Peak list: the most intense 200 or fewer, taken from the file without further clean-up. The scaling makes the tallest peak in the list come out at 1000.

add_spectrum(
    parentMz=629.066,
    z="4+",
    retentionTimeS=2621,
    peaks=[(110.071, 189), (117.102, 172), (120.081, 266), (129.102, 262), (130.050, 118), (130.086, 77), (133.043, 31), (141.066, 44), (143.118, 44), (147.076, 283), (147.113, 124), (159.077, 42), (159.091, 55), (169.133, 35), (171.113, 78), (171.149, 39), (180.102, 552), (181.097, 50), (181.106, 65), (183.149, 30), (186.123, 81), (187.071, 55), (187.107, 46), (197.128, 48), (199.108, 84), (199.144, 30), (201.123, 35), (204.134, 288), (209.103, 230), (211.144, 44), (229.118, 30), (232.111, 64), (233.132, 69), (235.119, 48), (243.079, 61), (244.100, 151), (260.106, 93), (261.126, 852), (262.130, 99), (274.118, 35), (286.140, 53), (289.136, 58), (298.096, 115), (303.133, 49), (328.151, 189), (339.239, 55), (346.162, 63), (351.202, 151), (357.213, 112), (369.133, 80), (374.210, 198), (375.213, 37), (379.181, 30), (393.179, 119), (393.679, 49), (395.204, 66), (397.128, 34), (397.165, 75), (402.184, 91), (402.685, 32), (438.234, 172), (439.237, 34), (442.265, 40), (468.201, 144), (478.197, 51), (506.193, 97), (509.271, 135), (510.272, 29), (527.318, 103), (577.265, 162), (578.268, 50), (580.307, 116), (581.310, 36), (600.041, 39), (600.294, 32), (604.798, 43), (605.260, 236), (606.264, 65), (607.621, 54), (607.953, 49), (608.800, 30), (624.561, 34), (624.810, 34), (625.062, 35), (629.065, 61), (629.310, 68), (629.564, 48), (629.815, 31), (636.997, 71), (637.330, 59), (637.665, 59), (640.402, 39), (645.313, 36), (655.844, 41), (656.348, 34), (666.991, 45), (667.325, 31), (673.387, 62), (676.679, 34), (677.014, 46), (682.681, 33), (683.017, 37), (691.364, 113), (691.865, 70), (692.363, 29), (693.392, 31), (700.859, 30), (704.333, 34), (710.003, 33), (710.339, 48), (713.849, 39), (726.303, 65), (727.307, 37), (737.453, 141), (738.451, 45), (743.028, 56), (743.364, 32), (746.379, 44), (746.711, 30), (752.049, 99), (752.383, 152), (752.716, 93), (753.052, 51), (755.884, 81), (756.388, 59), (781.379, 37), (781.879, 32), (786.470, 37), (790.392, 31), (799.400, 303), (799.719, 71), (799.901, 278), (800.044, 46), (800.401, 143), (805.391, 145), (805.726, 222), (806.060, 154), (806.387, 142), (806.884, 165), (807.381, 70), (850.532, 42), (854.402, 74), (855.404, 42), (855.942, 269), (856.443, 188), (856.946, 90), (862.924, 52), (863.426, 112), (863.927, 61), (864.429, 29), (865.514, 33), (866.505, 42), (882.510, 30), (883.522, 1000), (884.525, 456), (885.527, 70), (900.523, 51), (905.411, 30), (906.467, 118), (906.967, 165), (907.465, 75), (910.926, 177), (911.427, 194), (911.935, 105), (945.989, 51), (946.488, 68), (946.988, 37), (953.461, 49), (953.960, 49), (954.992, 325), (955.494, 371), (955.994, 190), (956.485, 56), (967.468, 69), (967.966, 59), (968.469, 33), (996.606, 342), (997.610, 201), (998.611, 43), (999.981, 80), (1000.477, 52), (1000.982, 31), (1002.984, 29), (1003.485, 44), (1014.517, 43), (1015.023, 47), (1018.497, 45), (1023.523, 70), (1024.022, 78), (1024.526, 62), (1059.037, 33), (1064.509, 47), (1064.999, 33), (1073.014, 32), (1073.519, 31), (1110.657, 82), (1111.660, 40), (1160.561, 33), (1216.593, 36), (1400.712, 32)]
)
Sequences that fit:
  VC(+57.02)HAHPTLSEAFREANLAASFGK (prob. 99%)
Chemical formula: C110H169N33O33S | Theoretical neutral mass: 2512.2281 Da | Intensity explained: 49% | Bonds covered: 18 of 22 | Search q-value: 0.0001 | Species: Homo sapiens
Assignments: 955.494: y18^2+ isotope | 954.992: y18^2+ | 799.400: y15^2+ | 204.134: y2 | 799.901: y15^2+ isotope | 855.942: y16^2+ | 120.081: imm(F) | 129.102: y1-H2O | 605.260: b5 | 805.726: y22^3+ isotope | 911.427: b16^2+ isotope | 955.994: y18^2+ 2nd isotope | 110.071: imm(H) | 856.443: y16^2+ isotope | 910.926: b16^2+ | 438.234: y4 | 906.967: y17^2+ isotope | 577.265: a5 | 806.060: y22^3+ 2nd isotope | 752.383: y21^3+ isotope | 351.202: y3 | 805.391: y22^3+ | 468.201: b4 | 800.401: y15^2+ 2nd isotope | 509.271: y5 | 147.113: y1 | 393.179: b7-H2O^2+ | 906.467: y17^2+ | 580.307: y6 | 691.364: y13^2+ | 911.935: b16^2+ 2nd isotope | 752.049: y21^3+ | 506.193: int(C(+57.02)HAH) | 260.106: b2 | 752.716: y21^3+ 2nd isotope | 402.184: b7^2+ | 856.946: y16^2+ 2nd isotope | 755.884: y14^2+ | 186.123: y2-H2O | 369.133: int(C(+57.02)HA) | 1024.022: y19^2+ isotope | 130.086: y1-NH3 | 907.465: y17^2+ 2nd isotope | 397.165: b3 | 636.997: y18^3+ | 691.865: y13^2+ isotope | 1023.523: y19^2+ | 967.468: b17^2+ | 946.488: y18-H2O^2+ isotope | 629.310: parent^4+ isotope | 606.264: b5 isotope | 232.111: a2 | 346.162: int(HAH) | 1024.526: y19^2+ 2nd isotope | 629.065: parent^4+ | 637.665: y18^3+ 2nd isotope | 637.330: y18^3+ isotope | 967.966: b17^2+ isotope | 756.388: y14^2+ isotope | 607.621: b16^3+ | 753.052: y21^3+ 3rd isotope | 945.989: y18-H2O^2+ | 578.268: a5 isotope | 303.133: b5^2+ | 393.679: b7-H2O^2+ isotope | 607.953: b16^3+ isotope | 629.564: parent^4+ 2nd isotope | 1015.023: y19-H2O^2+ isotope | 187.107: y2-NH3 | 1003.485: b9 | 1014.517: y19-H2O^2+ | 655.844: y12^2+ | 683.017: y19^3+ isotope | 375.213: int(AFR) | 946.988: y18-H2O^2+ 2nd isotope | 581.310: y6 isotope | 645.313: b17^3+ | 625.062: parent-NH3^4+ isotope | 624.810: parent-NH3^4+ | 439.237: y4 isotope | 656.348: y12^2+ isotope | 624.561: parent-H2O^4+ | 968.469: b17^2+ 2nd isotope | 1059.037: y20^2+ | 682.681: y19^3+ | 402.685: b7^2+ isotope | 1073.014: b20-H2O^2+ | 693.392: y7 | 1073.519: b20-H2O^2+ isotope | 133.043: imm(C(cam)) | 629.815: parent^4+ 3rd isotope | 692.363: y13^2+ 2nd isotope | 510.272: y5 isotope | 1002.984: b18^2+

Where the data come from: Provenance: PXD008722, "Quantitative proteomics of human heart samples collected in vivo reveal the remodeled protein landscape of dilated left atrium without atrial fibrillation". The sample originates from Homo sapiens. Sample details: material: right atrium biopsy; clinical group: mitral valve regurgitation; fraction: 5. The peptides come from proteins digested with trypsin. Instrument: Q Exactive, HCD.